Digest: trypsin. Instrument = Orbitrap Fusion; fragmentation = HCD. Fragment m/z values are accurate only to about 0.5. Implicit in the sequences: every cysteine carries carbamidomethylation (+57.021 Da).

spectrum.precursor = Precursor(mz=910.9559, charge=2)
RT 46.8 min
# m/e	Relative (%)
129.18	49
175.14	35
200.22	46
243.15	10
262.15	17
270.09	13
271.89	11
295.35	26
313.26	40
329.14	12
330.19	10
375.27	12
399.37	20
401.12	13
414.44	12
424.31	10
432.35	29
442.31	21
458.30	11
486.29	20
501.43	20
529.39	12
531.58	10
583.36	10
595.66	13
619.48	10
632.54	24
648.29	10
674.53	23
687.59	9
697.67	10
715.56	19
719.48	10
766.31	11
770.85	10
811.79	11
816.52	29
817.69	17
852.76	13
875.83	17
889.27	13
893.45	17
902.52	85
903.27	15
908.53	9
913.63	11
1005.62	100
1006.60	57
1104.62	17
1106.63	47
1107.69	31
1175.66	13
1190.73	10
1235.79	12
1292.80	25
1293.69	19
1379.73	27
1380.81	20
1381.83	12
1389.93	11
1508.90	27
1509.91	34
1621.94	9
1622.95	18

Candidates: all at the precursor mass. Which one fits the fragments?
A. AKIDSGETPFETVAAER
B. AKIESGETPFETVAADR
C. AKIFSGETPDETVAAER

The peptide is AKIESGETPFETVAADR (B). Matched b and y ions by option: 10 for A, 24 for B and 9 for C.

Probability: 99%
Matched peaks:
y1	175.14
b2	200.22
b3-H2O	295.35
b3	313.26
a4 or y4-H2O	414.44
b4-H2O	424.31
y4	432.35
b4	442.31
a5	501.43
b5	529.39
y5	531.58
y6	632.54
a7	687.59
b7	715.56
y15^2	811.79
b8	816.52
b8 M+1	817.69
y16^2	875.83
y8	908.53
b9	913.63
y9	1005.62
y9 M+1	1006.60
y10	1106.63
y10 M+1	1107.69
y11	1235.79
y12	1292.80
y12 M+1	1293.69
y13	1379.73
y13 M+1	1380.81
b13	1389.93
y14	1508.90
y15	1621.94